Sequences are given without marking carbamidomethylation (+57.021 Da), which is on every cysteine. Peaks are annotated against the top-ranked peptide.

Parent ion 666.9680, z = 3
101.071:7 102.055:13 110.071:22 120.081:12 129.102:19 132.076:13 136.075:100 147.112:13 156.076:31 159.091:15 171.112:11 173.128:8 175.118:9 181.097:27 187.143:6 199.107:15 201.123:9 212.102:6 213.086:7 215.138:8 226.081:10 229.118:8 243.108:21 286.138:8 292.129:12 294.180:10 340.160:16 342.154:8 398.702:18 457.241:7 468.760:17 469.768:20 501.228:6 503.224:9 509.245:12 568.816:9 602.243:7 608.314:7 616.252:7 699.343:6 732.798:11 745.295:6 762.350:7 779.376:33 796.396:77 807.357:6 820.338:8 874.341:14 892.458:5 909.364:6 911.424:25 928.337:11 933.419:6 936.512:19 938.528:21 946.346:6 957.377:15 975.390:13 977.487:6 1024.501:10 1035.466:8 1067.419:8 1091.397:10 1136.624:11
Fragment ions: 147.112 y1, 294.180 y2, 457.241 y3, 699.343 y5, 796.396 y6, 398.702 y6^2+, 911.424 y7, 1024.501 y8, 501.228 b4, 616.252 b5, 745.295 b6, 874.341 b7, 975.390 b8, 602.243 b10^2+, 129.102 y1-H2O, 779.376 y6-NH3, 957.377 b8-H2O, 187.143 internal TL-CO, 201.123 internal LD-CO, 212.102 internal PN, 213.086 internal DP, 215.138 internal TL, 229.118 internal LD, 243.108 internal NQ, 292.129 internal QY, 340.160 internal PNQ, 503.224 internal PNQY, 101.071 immonium Q, 102.055 immonium E, 120.081 immonium F, 136.075 immonium Y
Top candidate: NKEEDEETLDPNQYFK
Assignment confidence: confident
Molecular formula: C86H127N21O34
Matched intensity: 57%
Bonds covered: 11 of 15
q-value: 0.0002
From protein: Lysine--tRNA ligase (LOC116286735, A0A6P8GY45)
Order taken from the database: N1-E4, N12-Q13
Likely co-fragmented peptide: EDGSGTHDFYIGNVNYGR, 3+, precursor 667.62. Ions: 175.118 y1, 509.245 y4, 608.314 y5, 892.458 y8, 946.346 b9

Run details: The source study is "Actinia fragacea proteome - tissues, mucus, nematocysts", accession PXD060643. Organism(s): Actinia fragacea. Proteolytic enzyme: trypsin. Data were collected on Q Exactive HF.